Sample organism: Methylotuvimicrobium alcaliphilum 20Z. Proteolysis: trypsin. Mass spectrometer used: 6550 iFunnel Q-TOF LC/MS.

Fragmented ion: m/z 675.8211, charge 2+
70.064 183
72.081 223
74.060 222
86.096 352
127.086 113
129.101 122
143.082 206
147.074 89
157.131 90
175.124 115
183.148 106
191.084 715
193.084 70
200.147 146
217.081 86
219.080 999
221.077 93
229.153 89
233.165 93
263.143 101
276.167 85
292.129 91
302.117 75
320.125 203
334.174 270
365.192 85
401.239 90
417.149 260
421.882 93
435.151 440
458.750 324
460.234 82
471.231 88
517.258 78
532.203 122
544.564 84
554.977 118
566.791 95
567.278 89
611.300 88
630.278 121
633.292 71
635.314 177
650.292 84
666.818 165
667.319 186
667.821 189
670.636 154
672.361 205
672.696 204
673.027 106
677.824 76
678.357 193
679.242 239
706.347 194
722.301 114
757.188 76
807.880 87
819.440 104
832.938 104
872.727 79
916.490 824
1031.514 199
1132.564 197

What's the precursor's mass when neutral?
It is 1349.628 Da, since (m/z − 1.00728) × 2 gives that value.

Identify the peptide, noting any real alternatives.
1. SMTDPIADMLTR, probability 99%

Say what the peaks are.
70.064 imm P
74.060 imm T
86.096 imm L/I
191.084 a2
217.081 int. TD
219.080 b2
276.167 y2
292.129 a3
302.117 b3-18
320.125 b3
417.149 b4-18
435.151 b4
458.750 y8^2
532.203 b5
566.791 y10^2
635.314 y5
666.818 precursor-18^2
667.319 precursor-17^2
667.821 precursor-17^2 isotope
706.347 y6
819.440 y7
916.490 y8
1031.514 y9
1132.564 y10

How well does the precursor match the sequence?
Theoretical m/z = 675.8232, thus error = -3.2 ppm.